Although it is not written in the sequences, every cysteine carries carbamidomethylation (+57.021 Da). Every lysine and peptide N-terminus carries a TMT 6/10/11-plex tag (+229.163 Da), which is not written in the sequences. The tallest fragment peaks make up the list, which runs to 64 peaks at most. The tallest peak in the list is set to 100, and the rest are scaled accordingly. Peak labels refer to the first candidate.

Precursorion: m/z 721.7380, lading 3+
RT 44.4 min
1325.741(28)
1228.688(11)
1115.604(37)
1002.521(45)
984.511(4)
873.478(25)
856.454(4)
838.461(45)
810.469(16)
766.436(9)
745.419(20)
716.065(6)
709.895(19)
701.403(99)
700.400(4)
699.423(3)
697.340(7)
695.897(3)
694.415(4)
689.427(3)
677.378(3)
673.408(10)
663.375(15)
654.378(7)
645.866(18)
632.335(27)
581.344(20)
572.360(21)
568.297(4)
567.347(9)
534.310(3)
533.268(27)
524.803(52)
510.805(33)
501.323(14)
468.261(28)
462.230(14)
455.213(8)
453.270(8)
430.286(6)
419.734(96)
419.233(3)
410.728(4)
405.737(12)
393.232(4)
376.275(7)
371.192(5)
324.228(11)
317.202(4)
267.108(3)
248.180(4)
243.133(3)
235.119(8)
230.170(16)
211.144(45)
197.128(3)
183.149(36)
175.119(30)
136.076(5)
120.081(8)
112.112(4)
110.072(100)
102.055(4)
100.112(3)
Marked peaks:
  175.119 y1 +R
  462.230 y4 +GTE
  533.268 y5 +A
  632.335 y6 +V
  745.419 y7 +L
  873.478 y8 +Q
  1002.521 y9 +E
  1115.604 y10 +I
  1228.688 y11 +L
  1325.741 y12 +P
  663.375 y12++
  317.202 b1 +S
  430.286 b2 +L
  501.323 b3 +A
  572.360 b4 +A
  701.403 b5 +E
  838.461 b6 +H
  419.734 b6++
  468.261 b7++ +P
  524.803 b8++ +L
  581.344 b9++ +I
  645.866 b10++ +E
  709.895 b11++ +Q
  766.436 b12++ +L
  856.454 y8-NH3
  984.511 y9-H2O
  410.728 b6-H2O++
  673.408 a5
  810.469 a6
  716.065 precursor-NH3+++
  183.149 internal PL-CO
  211.144 internal PL
  235.119 internal HP
  243.133 internal IE
  267.108 internal EH
  324.228 internal PLI
  371.192 internal IEQ
  453.270 internal PLIE
  694.415 internal PLIEQL
  102.055 imm(E)
  110.072 imm(H)
  230.170 whole tag
Peptide: SLAAEHPLIEQLVAGTER (0.99)
Mods: only the fixed ones
Chemical formula: C92[13C]4H160N25[15N]O30
Mass error: +1.1 ppm
Backbone bonds with an ion: 15 of 17
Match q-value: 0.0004
Protein: Leucine--tRNA ligase (leuS, A0ABX6NDF9)
Protein's organism: Oceanidesulfovibrio marinus
Cleavage: one end was not made by the enzyme

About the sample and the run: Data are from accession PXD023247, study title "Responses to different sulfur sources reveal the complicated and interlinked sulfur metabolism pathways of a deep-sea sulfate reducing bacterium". The origin of the sample is Oceanidesulfovibrio marinus. A sulfate-reducing bacterium isolated from deep-sea cold seep sediment was grown in sulfate-reducing medium with different added sulfur sources (sulfate, thiosulfate, sulfite, sulfide) or incubated in situ at a cold seep versus the laboratory, and its proteome was compared by TMT-labelled quantitative proteomics. The runs are high-pH reverse-phase fractions of a pooled TMT-labelled peptide mixture. Conditions of this sample: run type: fraction series; strain: CS1; material: cells. Proteins were cut into peptides with trypsin. Precursors were fragmented using HCD; instrument: Q Exactive Plus.